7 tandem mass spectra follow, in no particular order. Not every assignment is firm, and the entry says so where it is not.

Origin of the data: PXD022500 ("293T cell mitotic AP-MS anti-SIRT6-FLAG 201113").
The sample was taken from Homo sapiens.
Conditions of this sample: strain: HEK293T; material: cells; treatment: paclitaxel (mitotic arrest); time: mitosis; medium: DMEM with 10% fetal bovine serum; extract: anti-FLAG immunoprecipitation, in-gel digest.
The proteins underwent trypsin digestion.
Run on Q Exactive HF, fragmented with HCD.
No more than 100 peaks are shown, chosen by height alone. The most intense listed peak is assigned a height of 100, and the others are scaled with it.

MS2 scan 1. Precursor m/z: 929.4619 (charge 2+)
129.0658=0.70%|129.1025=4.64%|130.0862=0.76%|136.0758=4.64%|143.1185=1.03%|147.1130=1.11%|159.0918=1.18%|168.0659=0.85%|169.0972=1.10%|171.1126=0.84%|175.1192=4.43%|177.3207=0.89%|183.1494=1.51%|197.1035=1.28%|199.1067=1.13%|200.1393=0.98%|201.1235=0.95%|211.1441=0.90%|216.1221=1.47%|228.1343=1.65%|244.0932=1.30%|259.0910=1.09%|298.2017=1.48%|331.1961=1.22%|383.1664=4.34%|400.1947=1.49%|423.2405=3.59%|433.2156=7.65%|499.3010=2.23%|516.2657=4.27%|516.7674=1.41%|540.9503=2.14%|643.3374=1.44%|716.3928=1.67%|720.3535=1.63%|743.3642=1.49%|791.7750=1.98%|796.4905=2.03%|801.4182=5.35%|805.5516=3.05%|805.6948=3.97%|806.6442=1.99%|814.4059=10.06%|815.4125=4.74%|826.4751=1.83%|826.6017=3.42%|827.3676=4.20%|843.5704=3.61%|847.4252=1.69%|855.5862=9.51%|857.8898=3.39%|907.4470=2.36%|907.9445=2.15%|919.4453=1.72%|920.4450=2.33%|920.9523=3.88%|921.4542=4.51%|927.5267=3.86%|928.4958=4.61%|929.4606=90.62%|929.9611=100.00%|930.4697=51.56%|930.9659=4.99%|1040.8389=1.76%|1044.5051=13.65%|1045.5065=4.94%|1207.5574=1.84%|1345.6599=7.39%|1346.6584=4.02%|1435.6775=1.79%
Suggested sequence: GRE[+57.0215]LPTAFDYVEFTR
Conf.: 35%
Precursor neutral mass: 1856.909 Da
Fragment assignments: 136.0758 = imm Y, 175.1192 = y1, 197.1035 = b2-NH3, 383.1664 = b3-NH3, 400.1947 = b3, 423.2405 = y3, 814.4059 = y6, 815.4125 = y6 isotope, 920.4450 = p-H2O^2, 920.9523 = p-NH3^2, 921.4542 = p-NH3^2 isotope, 929.4606 = p^2, 929.9611 = p^2 isotope, 930.4697 = p^2 2nd isotope, 930.9659 = p^2 3rd isotope, 1044.5051 = b9, 1045.5065 = b9 isotope, 1207.5574 = b10, 1345.6599 = y11, 1346.6584 = y11 isotope, 1435.6775 = b12

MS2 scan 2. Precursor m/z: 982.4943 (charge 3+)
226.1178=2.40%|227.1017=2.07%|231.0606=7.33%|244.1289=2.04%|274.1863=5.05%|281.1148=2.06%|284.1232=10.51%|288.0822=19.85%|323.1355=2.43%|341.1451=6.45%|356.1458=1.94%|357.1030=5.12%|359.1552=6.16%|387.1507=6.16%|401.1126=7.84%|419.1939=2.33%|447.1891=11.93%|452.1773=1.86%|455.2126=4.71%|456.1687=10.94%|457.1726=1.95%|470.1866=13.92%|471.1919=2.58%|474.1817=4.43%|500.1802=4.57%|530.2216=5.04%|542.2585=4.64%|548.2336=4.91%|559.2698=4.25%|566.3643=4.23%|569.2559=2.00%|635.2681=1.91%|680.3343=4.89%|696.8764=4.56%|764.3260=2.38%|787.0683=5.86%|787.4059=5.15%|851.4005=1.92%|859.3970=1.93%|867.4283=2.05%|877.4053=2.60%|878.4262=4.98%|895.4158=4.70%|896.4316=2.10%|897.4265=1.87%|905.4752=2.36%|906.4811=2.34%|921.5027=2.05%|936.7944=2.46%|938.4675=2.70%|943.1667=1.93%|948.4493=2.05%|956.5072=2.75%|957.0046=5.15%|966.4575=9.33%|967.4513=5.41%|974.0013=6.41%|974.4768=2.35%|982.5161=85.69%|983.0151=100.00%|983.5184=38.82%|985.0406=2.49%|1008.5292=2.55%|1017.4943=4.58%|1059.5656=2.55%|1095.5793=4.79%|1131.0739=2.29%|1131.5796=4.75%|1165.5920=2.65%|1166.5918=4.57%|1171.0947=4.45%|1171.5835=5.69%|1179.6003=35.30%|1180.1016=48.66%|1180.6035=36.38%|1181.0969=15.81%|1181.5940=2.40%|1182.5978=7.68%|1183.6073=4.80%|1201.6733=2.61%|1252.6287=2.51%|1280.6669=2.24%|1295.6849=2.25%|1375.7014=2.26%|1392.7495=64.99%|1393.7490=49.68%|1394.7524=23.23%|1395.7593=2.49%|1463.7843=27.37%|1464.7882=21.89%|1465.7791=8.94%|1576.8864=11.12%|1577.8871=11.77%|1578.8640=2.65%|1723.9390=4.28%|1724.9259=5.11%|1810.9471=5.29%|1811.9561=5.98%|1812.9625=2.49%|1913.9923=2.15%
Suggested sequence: DDGVSIPGEYTSFLAPISSSKLYNEVR as its M+1 isotope
Conf.: 99%
Molecular formula: C131H202N32O45
Monoisotopic mass: 2943.4502 Da
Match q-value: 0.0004
Taxon: Homo sapiens
Precursor neutral mass: 2944.461 Da (M+1 peak)
Fragment assignments: 226.1178 = internal GVS-H2O, 231.0606 = b2, 244.1289 = internal GVS, 274.1863 = y2, 284.1232 = internal PGE, 288.0822 = b3, 359.1552 = a4, 387.1507 = b4, 447.1891 = internal PGEY, 456.1687 = b5-H2O, 457.1726 = b5-H2O isotope, 474.1817 = b5, 548.2336 = internal PGEYT, 569.2559 = b6-H2O, 635.2681 = internal PGEYTS, 680.3343 = y5, 696.8764 = y12^2, 905.4752 = y25^3, 921.5027 = y7, 956.5072 = y17^2, 957.0046 = y17^2 isotope, 1095.5793 = y9, 1131.0739 = y20^2, 1131.5796 = y20^2 isotope, 1165.5920 = y10-NH3, 1166.5918 = y10-NH3 isotope, 1171.0947 = y21-NH3^2, 1179.6003 = y21^2, 1180.1016 = y21^2 isotope, 1180.6035 = y21^2 2nd isotope, 1181.0969 = y21^2 3rd isotope, 1182.5978 = y10, 1183.6073 = y10 isotope, 1295.6849 = y11, 1375.7014 = y12-NH3, 1392.7495 = y12, 1393.7490 = y12 isotope, 1394.7524 = y12 2nd isotope, 1395.7593 = y12 3rd isotope, 1463.7843 = y13, 1464.7882 = y13 isotope, 1465.7791 = y13 2nd isotope, 1576.8864 = y14, 1577.8871 = y14 isotope, 1723.9390 = y15, 1810.9471 = y16, 1811.9561 = y16 isotope, 1812.9625 = y16 2nd isotope

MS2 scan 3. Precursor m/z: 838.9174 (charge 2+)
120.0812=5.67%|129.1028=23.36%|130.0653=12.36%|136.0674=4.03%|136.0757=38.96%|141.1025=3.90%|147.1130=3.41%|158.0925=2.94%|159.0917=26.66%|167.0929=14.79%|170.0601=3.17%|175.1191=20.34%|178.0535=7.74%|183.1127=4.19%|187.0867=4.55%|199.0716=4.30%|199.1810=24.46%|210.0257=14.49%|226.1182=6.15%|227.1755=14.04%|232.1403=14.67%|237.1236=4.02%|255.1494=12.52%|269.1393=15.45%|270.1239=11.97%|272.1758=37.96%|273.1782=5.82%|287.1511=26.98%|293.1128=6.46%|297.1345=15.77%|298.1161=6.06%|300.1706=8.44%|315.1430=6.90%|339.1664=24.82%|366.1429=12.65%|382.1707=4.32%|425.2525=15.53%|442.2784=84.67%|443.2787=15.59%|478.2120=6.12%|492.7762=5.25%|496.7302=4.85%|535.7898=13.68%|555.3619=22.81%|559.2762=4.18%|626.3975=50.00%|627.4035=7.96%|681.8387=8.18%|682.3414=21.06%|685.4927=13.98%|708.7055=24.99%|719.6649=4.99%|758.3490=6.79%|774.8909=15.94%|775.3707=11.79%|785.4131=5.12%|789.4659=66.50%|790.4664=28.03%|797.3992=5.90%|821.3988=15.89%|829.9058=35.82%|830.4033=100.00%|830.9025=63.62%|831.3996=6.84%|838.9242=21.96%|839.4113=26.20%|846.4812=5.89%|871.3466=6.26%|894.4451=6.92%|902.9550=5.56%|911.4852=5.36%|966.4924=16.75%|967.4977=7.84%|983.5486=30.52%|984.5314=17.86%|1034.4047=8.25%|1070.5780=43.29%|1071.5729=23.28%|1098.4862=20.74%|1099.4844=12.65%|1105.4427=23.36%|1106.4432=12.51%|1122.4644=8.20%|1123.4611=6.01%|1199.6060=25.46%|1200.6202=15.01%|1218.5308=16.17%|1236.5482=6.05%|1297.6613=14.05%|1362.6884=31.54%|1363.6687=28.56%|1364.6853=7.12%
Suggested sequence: QWYESH[+57.0215]YALPLGR
Conf.: 75%
Precursor neutral mass: 1675.820 Da
Fragment assignments: 136.0757 = imm Y, 158.0925 = y1-NH3, 159.0917 = imm W, 175.1191 = y1, 232.1403 = y2, 287.1511 = a2, 293.1128 = internal YE, 297.1345 = b2-H2O, 298.1161 = b2-NH3, 315.1430 = b2, 425.2525 = y4-NH3, 442.2784 = y4, 443.2787 = y4 isotope, 478.2120 = b3, 535.7898 = y9^2, 555.3619 = y5, 626.3975 = y6, 627.4035 = y6 isotope, 681.8387 = y11^2, 774.8909 = y12^2, 789.4659 = y7, 790.4664 = y7 isotope, 829.9058 = p-H2O^2, 830.4033 = p-NH3^2, 830.9025 = p-NH3^2 isotope, 831.3996 = p-NH3^2 2nd isotope, 871.3466 = b6-NH3, 983.5486 = y8, 1034.4047 = b7-NH3, 1070.5780 = y9, 1071.5729 = y9 isotope, 1105.4427 = b8-NH3, 1106.4432 = b8-NH3 isotope, 1122.4644 = b8, 1123.4611 = b8 isotope, 1199.6060 = y10, 1218.5308 = b9-NH3, 1362.6884 = y11

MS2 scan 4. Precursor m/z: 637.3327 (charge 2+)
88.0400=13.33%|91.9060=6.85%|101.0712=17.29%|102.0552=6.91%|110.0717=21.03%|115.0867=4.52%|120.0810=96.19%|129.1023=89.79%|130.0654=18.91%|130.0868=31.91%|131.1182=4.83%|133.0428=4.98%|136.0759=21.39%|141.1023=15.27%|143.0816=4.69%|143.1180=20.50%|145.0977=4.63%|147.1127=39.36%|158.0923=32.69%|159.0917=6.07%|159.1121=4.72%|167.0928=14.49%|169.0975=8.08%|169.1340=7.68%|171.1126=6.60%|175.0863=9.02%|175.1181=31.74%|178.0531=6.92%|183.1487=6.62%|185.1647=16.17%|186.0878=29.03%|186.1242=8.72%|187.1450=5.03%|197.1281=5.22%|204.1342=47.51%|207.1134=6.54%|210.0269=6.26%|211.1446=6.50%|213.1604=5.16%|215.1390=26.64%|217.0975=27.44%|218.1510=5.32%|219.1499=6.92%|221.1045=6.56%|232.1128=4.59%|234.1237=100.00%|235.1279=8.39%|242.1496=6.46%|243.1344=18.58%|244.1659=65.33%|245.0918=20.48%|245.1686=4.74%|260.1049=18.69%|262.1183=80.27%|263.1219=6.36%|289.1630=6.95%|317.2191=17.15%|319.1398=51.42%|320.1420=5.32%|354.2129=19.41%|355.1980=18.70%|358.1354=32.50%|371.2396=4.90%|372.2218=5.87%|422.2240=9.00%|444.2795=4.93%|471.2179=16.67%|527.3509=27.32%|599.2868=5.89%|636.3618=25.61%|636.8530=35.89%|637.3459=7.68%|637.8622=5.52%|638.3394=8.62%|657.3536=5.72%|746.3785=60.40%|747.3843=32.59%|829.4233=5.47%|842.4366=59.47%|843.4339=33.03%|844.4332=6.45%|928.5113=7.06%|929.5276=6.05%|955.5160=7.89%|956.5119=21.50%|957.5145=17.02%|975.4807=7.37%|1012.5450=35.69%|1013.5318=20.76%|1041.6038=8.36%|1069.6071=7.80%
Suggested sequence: NFGIGQD[+57.0215]IQPK
Conf.: 70%
Precursor neutral mass: 1272.651 Da
Fragment assignments: 101.0712 = imm Q, 120.0810 = imm F, 129.1023 = y1-H2O, 130.0868 = y1-NH3, 143.1180 = internal GI-CO, 147.1127 = y1, 158.0923 = internal GQ-CO, 171.1126 = internal GI, 186.0878 = internal GQ, 234.1237 = a2, 235.1279 = a2 isotope, 242.1496 = internal IQ, 244.1659 = y2, 245.0918 = b2-NH3, 245.1686 = y2 isotope, 262.1183 = b2, 263.1219 = b2 isotope, 319.1398 = b3, 320.1420 = b3 isotope, 354.2129 = y3-H2O, 355.1980 = y3-NH3, 358.1354 = internal GQD[+57.0215], 372.2218 = y3, 471.2179 = internal IGQD[+57.0215], 599.2868 = b6-H2O, 657.3536 = y5, 842.4366 = y7, 843.4339 = y7 isotope, 844.4332 = y7 2nd isotope, 955.5160 = y8, 1012.5450 = y9

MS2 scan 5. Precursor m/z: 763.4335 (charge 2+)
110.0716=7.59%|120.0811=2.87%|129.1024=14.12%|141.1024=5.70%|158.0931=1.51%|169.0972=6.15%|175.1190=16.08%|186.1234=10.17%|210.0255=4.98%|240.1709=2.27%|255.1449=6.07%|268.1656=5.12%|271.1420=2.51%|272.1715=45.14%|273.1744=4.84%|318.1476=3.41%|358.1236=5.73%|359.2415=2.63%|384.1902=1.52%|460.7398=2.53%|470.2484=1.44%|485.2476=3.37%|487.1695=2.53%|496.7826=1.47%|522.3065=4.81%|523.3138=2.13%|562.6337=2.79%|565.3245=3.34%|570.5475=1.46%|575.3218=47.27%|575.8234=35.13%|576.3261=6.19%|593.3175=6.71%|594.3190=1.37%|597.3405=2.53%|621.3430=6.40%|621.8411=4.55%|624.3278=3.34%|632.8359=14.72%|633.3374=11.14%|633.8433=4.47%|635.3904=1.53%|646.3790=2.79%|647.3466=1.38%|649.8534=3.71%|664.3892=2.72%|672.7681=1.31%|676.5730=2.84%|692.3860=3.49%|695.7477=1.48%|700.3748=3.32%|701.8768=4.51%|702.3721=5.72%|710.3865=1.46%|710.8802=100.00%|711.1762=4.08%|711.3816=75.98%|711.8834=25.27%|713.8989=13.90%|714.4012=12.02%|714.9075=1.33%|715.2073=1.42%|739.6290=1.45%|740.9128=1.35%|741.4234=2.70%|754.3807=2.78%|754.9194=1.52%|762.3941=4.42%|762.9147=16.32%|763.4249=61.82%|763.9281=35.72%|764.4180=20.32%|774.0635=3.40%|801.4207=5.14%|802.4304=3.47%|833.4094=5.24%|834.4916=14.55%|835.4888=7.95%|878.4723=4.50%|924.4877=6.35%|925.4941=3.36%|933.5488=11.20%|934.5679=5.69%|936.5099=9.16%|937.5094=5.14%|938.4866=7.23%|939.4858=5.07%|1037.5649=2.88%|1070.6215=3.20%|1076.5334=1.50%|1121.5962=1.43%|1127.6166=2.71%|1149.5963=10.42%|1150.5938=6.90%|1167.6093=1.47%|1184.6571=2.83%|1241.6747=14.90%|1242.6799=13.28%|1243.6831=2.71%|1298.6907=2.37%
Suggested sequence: unknown
Precursor neutral mass: 1524.852 Da

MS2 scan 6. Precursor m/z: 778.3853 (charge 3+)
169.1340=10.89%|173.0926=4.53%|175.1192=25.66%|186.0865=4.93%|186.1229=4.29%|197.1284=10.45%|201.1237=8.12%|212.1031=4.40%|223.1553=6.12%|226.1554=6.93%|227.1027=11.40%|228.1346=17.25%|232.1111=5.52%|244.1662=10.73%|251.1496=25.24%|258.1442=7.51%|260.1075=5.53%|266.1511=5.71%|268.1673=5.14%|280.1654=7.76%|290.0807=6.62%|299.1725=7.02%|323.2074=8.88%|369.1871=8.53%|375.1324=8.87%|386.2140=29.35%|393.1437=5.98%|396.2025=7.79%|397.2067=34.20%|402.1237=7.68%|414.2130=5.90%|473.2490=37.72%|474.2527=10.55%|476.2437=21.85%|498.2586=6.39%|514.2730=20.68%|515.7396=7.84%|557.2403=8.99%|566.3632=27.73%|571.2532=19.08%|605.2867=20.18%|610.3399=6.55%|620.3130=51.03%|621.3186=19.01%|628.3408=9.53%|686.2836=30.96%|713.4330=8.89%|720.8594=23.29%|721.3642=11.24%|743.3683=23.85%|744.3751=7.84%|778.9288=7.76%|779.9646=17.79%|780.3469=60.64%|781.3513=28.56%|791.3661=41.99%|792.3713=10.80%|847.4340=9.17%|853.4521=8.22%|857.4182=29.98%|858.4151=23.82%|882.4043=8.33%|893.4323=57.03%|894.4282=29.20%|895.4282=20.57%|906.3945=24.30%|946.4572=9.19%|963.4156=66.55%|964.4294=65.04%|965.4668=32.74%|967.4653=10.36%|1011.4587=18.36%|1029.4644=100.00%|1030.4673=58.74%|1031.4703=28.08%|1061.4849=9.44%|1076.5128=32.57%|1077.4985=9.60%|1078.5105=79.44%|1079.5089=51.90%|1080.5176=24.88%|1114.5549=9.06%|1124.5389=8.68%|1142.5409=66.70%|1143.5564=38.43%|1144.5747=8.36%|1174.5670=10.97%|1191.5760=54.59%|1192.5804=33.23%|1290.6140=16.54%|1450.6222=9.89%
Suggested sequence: HLYTLDGGD[+57.0215]IINALC[+57.0215]FSPNR
Conf.: 70%
Precursor neutral mass: 2332.134 Da
Fragment assignments: 175.1192 = y1, 186.0865 = internal NA, 212.1031 = internal PN, 223.1553 = a2, 228.1346 = internal IN, 251.1496 = b2, 299.1725 = internal INA, 369.1871 = y3-NH3, 386.2140 = y3, 396.2025 = b3-H2O, 402.1237 = internal DGGD[+57.0215], 414.2130 = b3, 473.2490 = y4, 474.2527 = y4 isotope, 610.3399 = b5-H2O, 620.3130 = y5, 621.3186 = y5 isotope, 628.3408 = b5, 720.8594 = b13^2, 721.3642 = b13^2 isotope, 743.3683 = b6, 744.3751 = b6 isotope, 780.3469 = y6, 781.3513 = y6 isotope, 857.4182 = b8, 858.4151 = b8 isotope, 893.4323 = y7, 894.4282 = y7 isotope, 895.4282 = y7 2nd isotope, 946.4572 = y8-H2O, 965.4668 = b17-H2O^2, 1011.4587 = b9-H2O, 1029.4644 = b9, 1030.4673 = b9 isotope, 1031.4703 = b9 2nd isotope, 1061.4849 = y9-NH3, 1078.5105 = y9, 1079.5089 = y9 isotope, 1080.5176 = y9 2nd isotope, 1114.5549 = a10, 1124.5389 = b10-H2O, 1142.5409 = b10, 1174.5670 = y10-NH3, 1191.5760 = y10, 1192.5804 = y10 isotope

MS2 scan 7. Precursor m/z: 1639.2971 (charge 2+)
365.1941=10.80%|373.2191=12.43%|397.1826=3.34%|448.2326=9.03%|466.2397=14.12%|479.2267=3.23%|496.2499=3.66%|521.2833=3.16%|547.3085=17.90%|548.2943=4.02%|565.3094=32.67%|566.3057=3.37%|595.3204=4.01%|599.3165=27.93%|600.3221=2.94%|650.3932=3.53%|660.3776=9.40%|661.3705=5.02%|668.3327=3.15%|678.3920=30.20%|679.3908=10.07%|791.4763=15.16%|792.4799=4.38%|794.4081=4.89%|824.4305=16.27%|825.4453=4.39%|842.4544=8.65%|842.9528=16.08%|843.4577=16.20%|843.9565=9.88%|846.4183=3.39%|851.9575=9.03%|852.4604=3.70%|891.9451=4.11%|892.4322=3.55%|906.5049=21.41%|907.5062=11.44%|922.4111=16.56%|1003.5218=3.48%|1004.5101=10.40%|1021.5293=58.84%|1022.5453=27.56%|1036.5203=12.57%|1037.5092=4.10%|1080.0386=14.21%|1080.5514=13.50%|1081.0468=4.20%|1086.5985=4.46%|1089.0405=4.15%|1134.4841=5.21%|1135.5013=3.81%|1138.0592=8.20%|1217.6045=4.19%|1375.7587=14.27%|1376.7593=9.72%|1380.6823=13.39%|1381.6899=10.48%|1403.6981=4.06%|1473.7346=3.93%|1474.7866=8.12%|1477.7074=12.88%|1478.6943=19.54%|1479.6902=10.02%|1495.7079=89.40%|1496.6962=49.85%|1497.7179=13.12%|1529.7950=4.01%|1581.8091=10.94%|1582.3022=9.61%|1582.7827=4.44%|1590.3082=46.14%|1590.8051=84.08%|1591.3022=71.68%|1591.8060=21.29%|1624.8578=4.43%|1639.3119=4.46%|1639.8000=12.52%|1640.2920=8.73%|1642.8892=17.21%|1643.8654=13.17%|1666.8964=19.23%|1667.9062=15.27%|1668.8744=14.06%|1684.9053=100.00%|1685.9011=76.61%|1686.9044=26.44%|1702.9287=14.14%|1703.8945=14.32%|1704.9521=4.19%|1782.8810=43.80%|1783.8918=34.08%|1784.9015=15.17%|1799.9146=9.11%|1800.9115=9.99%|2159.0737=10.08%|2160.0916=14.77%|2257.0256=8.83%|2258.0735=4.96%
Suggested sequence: unidentified
Precursor neutral mass: 3276.580 Da